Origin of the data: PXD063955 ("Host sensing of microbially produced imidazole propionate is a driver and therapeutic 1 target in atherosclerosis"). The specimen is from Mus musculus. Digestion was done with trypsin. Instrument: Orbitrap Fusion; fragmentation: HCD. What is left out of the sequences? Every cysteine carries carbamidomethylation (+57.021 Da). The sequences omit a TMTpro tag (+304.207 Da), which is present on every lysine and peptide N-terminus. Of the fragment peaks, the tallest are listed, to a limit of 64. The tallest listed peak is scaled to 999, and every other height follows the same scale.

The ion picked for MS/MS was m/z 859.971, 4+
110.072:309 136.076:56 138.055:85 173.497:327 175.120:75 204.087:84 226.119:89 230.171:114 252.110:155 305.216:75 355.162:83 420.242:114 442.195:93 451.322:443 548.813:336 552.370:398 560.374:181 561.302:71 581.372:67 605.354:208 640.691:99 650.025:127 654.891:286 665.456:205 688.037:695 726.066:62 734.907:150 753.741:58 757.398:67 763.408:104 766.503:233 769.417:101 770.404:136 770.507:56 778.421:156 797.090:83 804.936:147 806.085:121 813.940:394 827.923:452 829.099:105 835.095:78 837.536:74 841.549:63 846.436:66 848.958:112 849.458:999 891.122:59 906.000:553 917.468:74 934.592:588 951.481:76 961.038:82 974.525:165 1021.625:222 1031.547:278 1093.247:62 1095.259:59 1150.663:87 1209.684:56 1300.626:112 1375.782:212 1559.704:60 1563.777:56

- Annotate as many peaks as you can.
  {"110.07": "H immonium", "226.12": "internal PQ", "252.11": "internal HN", "305.22": "intact tag", "355.16": "internal PQE", "420.24": "b1", "442.20": "internal PQES", "451.32": "y1", "548.81": "b4^2", "552.37": "y2", "605.35": "b5^2", "650.03": "b12^3", "654.89": "b6^2", "665.46": "y3", "688.04": "b13^3", "734.91": "b7^2", "766.50": "y4", "769.42": "b8-18^2", "778.42": "b8^2", "804.94": "b9-18^2", "806.09": "b16^3", "813.94": "b9^2", "835.10": "b17^3", "837.54": "y5", "849.46": "b10^2", "891.12": "b19^3", "906.00": "b11^2", "934.59": "y6", "974.53": "b12^2", "1021.63": "y7", "1031.55": "b13^2", "1150.66": "y8", "1375.78": "y10"}

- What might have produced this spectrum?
  DKEDLVCSAALHNPQESPATLTK
Est. probability: 99%

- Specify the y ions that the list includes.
  y1, y2, y3, y4, y5, y6, y7, y8 and y10.

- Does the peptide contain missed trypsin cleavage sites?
  1 missed, following K2.